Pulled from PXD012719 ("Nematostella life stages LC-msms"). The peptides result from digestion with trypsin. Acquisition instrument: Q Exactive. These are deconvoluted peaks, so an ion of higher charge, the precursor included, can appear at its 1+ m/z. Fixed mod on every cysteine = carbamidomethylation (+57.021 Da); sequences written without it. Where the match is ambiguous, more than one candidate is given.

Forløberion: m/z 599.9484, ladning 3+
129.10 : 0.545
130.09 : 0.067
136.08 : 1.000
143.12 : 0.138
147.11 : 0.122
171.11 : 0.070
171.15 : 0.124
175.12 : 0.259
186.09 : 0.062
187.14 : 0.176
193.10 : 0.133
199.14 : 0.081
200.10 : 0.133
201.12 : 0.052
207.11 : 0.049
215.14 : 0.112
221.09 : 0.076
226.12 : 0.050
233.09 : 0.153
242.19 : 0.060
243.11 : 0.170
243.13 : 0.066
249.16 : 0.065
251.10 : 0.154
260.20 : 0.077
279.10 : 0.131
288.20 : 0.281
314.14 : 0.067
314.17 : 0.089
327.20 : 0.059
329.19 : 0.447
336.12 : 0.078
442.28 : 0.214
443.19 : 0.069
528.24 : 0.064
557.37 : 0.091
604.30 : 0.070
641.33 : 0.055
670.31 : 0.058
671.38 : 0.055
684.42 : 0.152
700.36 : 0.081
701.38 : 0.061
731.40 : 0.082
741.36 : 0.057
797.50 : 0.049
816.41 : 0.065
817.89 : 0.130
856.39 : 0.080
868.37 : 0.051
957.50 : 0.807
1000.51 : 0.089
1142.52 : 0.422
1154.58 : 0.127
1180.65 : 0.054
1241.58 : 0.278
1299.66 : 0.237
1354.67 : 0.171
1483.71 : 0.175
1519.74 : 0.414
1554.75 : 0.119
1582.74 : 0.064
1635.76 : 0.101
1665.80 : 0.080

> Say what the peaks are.
136.08 imm. Y
175.12 y1
251.10 a2
279.10 b2
329.19 y3
336.12 b3
442.28 y4
641.33 y11-H2O^2+
684.42 y6
797.50 y7
817.89 y14^2+
1299.66 y11
1519.74 y13

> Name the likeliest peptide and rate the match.
- YDGYEEDEINKLPGR, very high, 99%

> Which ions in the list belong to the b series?
b2 and b3.

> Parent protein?
RING-type E3 ubiquitin transferase (NEMVEDRAFT_v1g226911, A7S739), residues 171 to 185.

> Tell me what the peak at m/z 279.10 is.
m/z 279.10: b2, the first 2 residues (YD), charge 1+.